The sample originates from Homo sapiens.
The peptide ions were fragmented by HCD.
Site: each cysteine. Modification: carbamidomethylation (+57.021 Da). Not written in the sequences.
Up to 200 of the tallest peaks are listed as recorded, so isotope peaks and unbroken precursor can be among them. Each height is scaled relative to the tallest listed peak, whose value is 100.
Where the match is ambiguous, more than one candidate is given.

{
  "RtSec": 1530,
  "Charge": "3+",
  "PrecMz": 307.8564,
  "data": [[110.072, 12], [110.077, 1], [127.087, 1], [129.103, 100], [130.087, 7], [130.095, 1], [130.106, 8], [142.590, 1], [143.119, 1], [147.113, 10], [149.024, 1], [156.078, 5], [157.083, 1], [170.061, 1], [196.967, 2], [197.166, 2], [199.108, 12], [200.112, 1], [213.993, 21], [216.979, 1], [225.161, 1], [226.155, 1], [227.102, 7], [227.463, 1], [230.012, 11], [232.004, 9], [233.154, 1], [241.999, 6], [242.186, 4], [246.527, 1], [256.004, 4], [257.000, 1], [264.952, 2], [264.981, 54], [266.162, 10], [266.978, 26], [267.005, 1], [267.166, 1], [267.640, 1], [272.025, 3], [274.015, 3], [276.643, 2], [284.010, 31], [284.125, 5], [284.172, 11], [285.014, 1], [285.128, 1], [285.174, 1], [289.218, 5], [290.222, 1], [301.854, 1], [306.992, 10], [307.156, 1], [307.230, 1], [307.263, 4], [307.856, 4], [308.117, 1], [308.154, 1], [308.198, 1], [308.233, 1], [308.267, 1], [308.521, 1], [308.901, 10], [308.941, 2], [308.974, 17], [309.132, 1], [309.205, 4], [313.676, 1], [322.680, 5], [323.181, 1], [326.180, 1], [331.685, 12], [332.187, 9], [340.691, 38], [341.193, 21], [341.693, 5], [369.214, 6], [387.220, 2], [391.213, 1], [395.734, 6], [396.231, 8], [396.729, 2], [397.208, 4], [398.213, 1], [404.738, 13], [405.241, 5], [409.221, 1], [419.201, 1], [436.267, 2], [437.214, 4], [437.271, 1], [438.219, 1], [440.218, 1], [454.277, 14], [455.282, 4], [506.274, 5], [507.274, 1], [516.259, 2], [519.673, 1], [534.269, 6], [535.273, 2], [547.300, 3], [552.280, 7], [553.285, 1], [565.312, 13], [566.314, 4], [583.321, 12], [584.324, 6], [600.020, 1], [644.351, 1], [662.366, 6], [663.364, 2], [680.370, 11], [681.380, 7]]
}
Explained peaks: 147.113 -> y1+; 284.172 -> y2+; 142.590 -> y2++; 454.277 -> y4+; 583.321 -> y5+; 680.370 -> y6+; 340.691 -> y6++; 227.463 -> y6+++; 404.738 -> y7++; 242.186 -> b2+; 129.103 -> y1-H2O+; 130.087 -> y1-NH3+; 266.162 -> y2-H2O+; 436.267 -> y4-H2O+; 565.312 -> y5-H2O+; 662.366 -> y6-H2O+; 331.685 -> y6-H2O++; 395.734 -> y7-H2O++; 225.161 -> b2-NH3+; 301.854 -> parent-H2O+++; 307.856 -> parent+++; 284.125 -> int(PEG); 397.208 -> int(PEGI); 437.214 -> int(EGIH); 534.269 -> int(PEGIH); 110.072 -> imm(H); 130.106 -> y1-H2O+ isotope; 267.166 -> y2-H2O+ isotope; 285.128 -> int(PEG) isotope; 285.174 -> y2+ isotope; 332.187 -> y6-H2O++ isotope; 341.193 -> y6++ isotope; 341.693 -> y6++ 2nd isotope; 398.213 -> int(PEGI) isotope; 405.241 -> y7++ isotope; 438.219 -> int(EGIH) isotope; 455.282 -> y4+ isotope; 535.273 -> int(PEGIH) isotope; 566.314 -> y5-H2O+ isotope; 584.324 -> y5+ isotope; 663.364 -> y6-H2O+ isotope
Likeliest peptide: LKPEGIHK (high)
Modified residues: none | Elemental formula: C42H72N12O11 | Intensity explained: 53% | Bonds covered: 6 of 7 | Source protein: Calreticulin-3 (CALR3, Q96L12) | Measured neutral mass: 920.547 Da